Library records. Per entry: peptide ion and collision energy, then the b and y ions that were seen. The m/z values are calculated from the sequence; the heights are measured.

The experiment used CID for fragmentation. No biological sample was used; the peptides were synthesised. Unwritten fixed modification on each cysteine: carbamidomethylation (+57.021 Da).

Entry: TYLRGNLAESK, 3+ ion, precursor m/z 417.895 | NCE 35
- 234.145:7 = y2
- 265.118:19 = b2
- 363.187:2 = y3
- 409.730:2 = b7^2+
- 434.225:5 = y4
- 437.741:6 = y8^2+
- 445.248:1 = b8^2+
- 494.283:100 = y9^2+
- 509.769:4 = b9^2+
- 547.309:2 = y5
- 575.814:12 = y10^2+

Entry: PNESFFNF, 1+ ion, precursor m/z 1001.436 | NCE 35
- 341.146:43 = b3
- 427.198:6 = y3
- 428.178:24 = b4
- 574.266:9 = y4
- 575.246:40 = b5
- 661.298:7 = y5
- 722.314:94 = b6
- 790.341:9 = y6
- 836.357:100 = b7
- 904.384:5 = y7

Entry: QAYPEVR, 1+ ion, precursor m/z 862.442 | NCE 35
- 274.187:100 = y2
- 363.166:12 = b3
- 403.230:1 = y3
- 500.283:55 = y4
- 589.262:4 = b5
- 663.346:33 = y5
- 688.330:32 = b6
- 734.383:21 = y6